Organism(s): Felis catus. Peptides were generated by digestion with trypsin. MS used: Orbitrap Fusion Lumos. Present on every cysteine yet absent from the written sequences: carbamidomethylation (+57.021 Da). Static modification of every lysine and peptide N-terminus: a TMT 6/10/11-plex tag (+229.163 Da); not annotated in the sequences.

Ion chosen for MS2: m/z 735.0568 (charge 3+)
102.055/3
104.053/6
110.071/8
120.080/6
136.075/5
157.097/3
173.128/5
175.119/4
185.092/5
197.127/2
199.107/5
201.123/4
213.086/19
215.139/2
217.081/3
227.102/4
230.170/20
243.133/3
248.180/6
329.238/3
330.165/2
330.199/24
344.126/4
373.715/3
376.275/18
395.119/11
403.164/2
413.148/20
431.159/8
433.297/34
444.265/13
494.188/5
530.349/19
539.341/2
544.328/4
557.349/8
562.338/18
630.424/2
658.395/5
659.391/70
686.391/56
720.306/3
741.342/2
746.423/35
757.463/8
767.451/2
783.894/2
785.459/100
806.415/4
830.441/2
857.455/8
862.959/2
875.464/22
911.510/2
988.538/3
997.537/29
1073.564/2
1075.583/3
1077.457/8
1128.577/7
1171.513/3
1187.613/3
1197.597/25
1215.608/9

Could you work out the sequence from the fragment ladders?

Since the precursor at m/z 735.0568 has charge 3+, its neutral mass is 2202.149 Da.

y ladder from the C-terminus, baseline water + proton = 19.018:
y1 376.275: +357.257 = K(+229.16)
y2 433.297: +57.022 = G
y3 562.338: +129.041 = E
y4 659.391: +97.053 = P
y5 746.423: +87.032 = S
y6 875.464: +129.041 = E
y8 1075.583: +200.119 = a gap consistent with L/I + S, or T + V
Between the last y ion and the whole peptide (MH+): 1127.57 = a gap, not read here

b ladder as read from the N-terminus, with a proton (1.007) as the base:
b1 329.238: +328.231 = V with the terminal +229.16
b2 444.265: +115.027 = D
b3 557.349: +113.084 = L/I
b4 686.391: +129.042 = E
b5 785.459: +99.068 = V
b7 997.537: +212.078 = a gap consistent with D + P
b8 1128.577: +131.040 = M
b9 1215.608: +87.031 = S

Given the precursor mass, the b ion at 1215.608 and the y ion at 875.464 break bonds that are 113.09 apart: L/I

These steps get as far as VDLEV[212.078 Da]MSLESPEGK, leaving the gaps open. Read L as L or I.

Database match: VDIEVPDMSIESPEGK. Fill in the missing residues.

- PD: calculated 212.080, observed 212.078
Peptide mass: 2202.150 Da (calculated).

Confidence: 0.99
Identified fragments:
* 102.055 = immonium E
* 104.053 = immonium M
* 157.097 = SP-CO internal
* 173.128 = SI-CO internal
* 185.092 = SP internal
* 197.127 = VP internal
* 199.107 = PE-CO internal
* 201.123 = SI internal
* 213.086 = PD internal
* 215.139 = IE-CO internal
* 217.081 = ES internal
* 227.102 = PE internal
* 230.170 = whole tag
* 243.133 = IE internal
* 329.238 = b1
* 330.165 = SIE internal
* 330.199 = y4²⁺
* 344.126 = PDM internal
* 373.715 = y5²⁺
* 376.275 = y1
* 431.159 = PDMS internal
* 433.297 = y2
* 444.265 = b2
* 539.341 = b3-H2O
* 544.328 = y3-H2O
* 557.349 = b3
* 562.338 = y3
* 658.395 = a4
* 659.391 = y4
* 686.391 = b4
* 746.423 = y5
* 757.463 = a5
* 767.451 = b5-H2O
* 785.459 = b5
* 857.455 = y6-H2O
* 875.464 = y6
* 997.537 = b7
* 1075.583 = y8
* 1128.577 = b8
* 1187.613 = a9
* 1197.597 = b9-H2O
* 1215.608 = b9